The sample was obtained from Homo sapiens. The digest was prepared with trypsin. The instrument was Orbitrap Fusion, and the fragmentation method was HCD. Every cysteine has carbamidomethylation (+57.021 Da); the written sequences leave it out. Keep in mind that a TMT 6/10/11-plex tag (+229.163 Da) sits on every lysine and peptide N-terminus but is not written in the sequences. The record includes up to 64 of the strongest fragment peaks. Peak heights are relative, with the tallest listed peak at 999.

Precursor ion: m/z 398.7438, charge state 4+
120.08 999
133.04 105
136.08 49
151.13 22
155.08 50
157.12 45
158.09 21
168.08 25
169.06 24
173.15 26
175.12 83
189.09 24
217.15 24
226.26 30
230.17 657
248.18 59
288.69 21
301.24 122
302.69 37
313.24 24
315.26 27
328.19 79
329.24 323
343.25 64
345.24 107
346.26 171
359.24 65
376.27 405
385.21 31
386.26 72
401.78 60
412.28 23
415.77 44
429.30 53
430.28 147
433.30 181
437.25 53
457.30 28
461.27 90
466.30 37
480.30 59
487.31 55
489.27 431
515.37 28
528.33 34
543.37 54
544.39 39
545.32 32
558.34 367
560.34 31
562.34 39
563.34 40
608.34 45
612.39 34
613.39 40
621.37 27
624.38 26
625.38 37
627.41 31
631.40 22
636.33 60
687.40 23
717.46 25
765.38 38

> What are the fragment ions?
376.27 y1 +K, 302.69 b3++ +RAF, 717.46 b4 +L, 359.24 b4++, 415.77 b5++ +I, 480.30 b6++ +E, 487.31 y2-NH3, 120.08 immonium F, 230.17 whole tag

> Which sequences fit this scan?
RAFLIEEQK
Probability correct: 95%

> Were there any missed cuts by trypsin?
Yes: after R1 (1 in all).

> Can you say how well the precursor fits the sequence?
Since the calculated m/z is 398.7448, the error works out to -2.4 ppm.

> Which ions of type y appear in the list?
y1.